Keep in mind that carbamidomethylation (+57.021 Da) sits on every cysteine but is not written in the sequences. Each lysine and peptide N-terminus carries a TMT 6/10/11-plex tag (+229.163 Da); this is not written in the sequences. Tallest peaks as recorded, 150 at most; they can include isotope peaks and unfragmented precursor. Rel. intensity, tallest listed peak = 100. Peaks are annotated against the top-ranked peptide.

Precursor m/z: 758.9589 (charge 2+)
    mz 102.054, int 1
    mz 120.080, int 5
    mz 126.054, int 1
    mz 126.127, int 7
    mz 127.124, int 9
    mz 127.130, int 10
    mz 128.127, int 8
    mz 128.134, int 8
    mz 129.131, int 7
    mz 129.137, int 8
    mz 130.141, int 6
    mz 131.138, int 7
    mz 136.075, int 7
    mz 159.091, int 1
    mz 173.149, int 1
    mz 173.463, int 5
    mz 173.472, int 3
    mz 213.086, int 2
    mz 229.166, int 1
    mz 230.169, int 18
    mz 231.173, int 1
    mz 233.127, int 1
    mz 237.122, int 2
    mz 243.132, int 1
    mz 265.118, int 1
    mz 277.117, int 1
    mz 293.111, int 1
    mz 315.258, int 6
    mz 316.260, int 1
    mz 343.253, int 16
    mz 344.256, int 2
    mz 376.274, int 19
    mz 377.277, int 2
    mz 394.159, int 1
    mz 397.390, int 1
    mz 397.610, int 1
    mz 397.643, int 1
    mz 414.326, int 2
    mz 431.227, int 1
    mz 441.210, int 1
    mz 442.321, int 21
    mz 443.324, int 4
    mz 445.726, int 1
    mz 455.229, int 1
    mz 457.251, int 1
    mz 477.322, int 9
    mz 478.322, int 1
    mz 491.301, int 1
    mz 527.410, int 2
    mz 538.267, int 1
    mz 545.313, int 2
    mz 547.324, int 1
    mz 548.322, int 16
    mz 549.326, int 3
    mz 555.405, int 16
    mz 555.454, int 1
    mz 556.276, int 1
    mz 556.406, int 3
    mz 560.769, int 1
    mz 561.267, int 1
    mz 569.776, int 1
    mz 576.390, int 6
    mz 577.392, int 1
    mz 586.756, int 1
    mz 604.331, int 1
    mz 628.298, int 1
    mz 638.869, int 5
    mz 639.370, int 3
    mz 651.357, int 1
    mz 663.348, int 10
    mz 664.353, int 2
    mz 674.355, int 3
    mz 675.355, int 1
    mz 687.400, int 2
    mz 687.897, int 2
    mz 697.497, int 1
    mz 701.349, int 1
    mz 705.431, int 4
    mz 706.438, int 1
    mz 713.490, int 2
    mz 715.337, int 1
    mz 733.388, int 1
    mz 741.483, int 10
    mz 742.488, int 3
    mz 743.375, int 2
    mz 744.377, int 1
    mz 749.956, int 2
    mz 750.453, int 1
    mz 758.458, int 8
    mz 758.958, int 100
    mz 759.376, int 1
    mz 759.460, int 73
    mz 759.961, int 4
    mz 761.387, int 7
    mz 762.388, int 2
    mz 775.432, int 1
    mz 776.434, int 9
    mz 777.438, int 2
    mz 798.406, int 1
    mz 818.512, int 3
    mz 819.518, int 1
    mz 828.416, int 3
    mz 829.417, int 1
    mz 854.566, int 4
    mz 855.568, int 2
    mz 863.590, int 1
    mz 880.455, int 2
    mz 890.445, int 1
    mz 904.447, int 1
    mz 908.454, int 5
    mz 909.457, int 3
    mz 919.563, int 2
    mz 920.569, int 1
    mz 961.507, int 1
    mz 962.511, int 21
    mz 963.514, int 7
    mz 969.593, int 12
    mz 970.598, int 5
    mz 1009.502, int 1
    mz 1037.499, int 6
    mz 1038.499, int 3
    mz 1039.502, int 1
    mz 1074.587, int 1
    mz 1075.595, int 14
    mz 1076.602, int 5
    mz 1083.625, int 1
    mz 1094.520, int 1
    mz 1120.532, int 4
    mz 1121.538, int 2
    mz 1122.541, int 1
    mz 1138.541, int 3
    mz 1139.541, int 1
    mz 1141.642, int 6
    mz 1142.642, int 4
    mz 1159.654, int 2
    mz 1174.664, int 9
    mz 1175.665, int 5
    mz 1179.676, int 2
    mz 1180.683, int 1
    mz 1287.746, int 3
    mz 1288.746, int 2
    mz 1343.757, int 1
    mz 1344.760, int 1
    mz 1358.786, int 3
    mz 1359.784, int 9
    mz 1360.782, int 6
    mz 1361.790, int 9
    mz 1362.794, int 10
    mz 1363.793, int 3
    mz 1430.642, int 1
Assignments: 376.274 -> y1, 491.301 -> y2, 548.322 -> y3, 663.348 -> y4, 776.434 -> y5, 962.511 -> y6, 1075.595 -> y7, 1174.664 -> y8, 343.253 -> b1, 442.321 -> b2, 555.405 -> b3, 741.483 -> b4, 854.566 -> b5, 969.593 -> b6, 1141.642 -> b8, 315.258 -> a1, 414.326 -> a2, 527.410 -> a3, 713.490 -> a4, 749.956 -> p-H2O 2+, 758.958 -> p 2+, 159.091 -> imm W, 230.169 -> intact tag, 126.127 -> tag reporter, 127.124 -> tag reporter, 127.130 -> tag reporter, 128.127 -> tag reporter, 128.134 -> tag reporter, 129.131 -> tag reporter, 129.137 -> tag reporter, 130.141 -> tag reporter, 131.138 -> tag reporter, 231.173 -> intact tag M+1, 316.260 -> a1 M+1, 344.256 -> b1 M+1, 377.277 -> y1 M+1, 443.324 -> b2 M+1, 549.326 -> y3 M+1, 556.406 -> b3 M+1, 664.353 -> y4 M+1, 742.488 -> b4 M+1, 750.453 -> p-H2O 2+ M+1, 759.460 -> p 2+ M+1, 759.961 -> p 2+ M+2, 777.438 -> y5 M+1, 855.568 -> b5 M+1, 963.514 -> y6 M+1, 970.598 -> b6 M+1, 1076.602 -> y7 M+1, 1142.642 -> b8 M+1, 1175.665 -> y8 M+1
Candidate sequences:
* LVIWIN[Deamidated]GDK, confident, 99%
Modifications: deamidation on N6 | Theoretical neutral mass: 1515.9067 Da | Mass error: -2.2 ppm | Explained intensity: 70% | Bond coverage: 8 of 8 | Protein match: Maltose/maltodextrin-binding periplasmic protein (malE, P0AEX9) | Protein positions: 33-41 | Measured neutral mass: 1515.903 Da

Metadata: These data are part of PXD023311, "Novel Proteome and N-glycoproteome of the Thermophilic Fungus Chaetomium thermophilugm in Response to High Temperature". The sample was prepared from Thermochaetoides thermophila. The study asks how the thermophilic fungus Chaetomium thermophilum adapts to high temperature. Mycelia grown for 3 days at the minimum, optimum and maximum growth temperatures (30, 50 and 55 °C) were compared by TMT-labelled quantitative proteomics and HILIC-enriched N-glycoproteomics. Digestion: trypsin. MS/MS on Q Exactive Plus, fragmentation by HCD.